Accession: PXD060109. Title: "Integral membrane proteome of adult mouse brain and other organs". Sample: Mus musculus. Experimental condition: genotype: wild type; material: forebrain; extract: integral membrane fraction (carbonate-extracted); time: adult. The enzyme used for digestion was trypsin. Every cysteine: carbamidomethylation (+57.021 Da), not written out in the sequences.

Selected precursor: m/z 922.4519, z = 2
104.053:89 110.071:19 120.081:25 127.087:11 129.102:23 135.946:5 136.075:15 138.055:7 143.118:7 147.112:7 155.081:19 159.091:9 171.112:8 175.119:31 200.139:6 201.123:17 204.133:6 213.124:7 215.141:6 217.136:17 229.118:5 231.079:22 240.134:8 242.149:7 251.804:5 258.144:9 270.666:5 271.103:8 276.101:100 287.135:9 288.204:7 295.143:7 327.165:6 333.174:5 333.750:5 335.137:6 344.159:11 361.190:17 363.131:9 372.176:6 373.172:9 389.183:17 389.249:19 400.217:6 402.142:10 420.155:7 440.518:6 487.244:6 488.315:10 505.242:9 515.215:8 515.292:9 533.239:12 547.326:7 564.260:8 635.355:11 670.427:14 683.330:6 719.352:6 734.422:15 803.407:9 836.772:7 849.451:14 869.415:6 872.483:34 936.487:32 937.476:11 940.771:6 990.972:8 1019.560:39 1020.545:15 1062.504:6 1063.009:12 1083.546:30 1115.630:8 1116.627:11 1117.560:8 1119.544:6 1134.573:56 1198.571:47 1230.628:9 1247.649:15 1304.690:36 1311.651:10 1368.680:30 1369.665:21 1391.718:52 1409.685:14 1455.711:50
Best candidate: SGMISGLDFSDVM[Oxidation]VTIR
Est. probability: 99%
Error: +2.0 ppm
Intensity explained: 61%
Cleavages seen: 14 of 16
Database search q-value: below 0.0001
Peaks accounted for: [(175.119, "y1"), (288.204, "y2"), (389.249, "y3"), (488.315, "y4"), (635.355, "y5"), (734.422, "y6"), (849.451, "y7"), (936.487, "y8"), (1083.546, "y9"), (1198.571, "y10"), (1311.651, "y11"), (1368.680, "y12"), (1455.711, "y13"), (276.101, "b3"), (389.183, "b4"), (533.239, "b6"), (670.427, "y6-64"), (872.483, "y8-64"), (1134.573, "y10-64"), (1304.690, "y12-64"), (1391.718, "y13-64"), (719.352, "y13-18(2+)"), (361.190, "a4"), (505.242, "a6"), (143.118, "GL-28 internal"), (171.112, "GL internal"), (201.123, "IS internal"), (215.141, "TI internal"), (229.118, "LD internal"), (240.134, "ISG-18 internal"), (258.144, "ISG internal"), (373.172, "SGLD internal"), (104.053, "imm M"), (120.081, "imm F")]